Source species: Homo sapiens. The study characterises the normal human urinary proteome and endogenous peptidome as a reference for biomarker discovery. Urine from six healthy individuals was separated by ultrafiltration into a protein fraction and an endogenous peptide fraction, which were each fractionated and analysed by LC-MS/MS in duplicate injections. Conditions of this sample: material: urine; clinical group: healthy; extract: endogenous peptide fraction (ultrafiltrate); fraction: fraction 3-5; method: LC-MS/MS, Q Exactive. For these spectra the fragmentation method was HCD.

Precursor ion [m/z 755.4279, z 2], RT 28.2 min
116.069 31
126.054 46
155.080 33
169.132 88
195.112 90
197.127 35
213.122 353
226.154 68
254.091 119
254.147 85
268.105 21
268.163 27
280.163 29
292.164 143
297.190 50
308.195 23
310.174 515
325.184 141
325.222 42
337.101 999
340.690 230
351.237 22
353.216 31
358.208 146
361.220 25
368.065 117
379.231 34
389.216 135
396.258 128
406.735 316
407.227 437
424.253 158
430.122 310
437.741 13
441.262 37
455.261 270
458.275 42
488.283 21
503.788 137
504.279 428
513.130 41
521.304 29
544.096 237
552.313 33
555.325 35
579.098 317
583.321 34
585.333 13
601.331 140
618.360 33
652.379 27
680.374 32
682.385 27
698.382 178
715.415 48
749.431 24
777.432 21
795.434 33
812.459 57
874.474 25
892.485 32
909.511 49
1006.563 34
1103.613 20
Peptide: VGPVAPPPPPPPPPPP
Chance of being right: 90%
Formula: C75H112N16O17
Theoretical neutral mass: 1508.8391 Da
Precursor error: +1.4 ppm
Explained intensity: 47%
What each peak is:
116.07	y1
195.11	y2-18
213.12	y2
226.15	a3
254.15	b3
268.16	int. PVA
292.16	y3-18
310.17	y3
325.18	int. GPVA
325.22	a4
353.22	b4
389.22	y4-18
396.26	a5
407.23	y4
424.25	b5
504.28	y5
521.30	b6
583.32	int. PPPPPP
601.33	y6
618.36	b7
698.38	y7
715.42	b8
795.43	y8
812.46	b9
892.49	y9
909.51	b10
1006.56	b11
1103.61	b12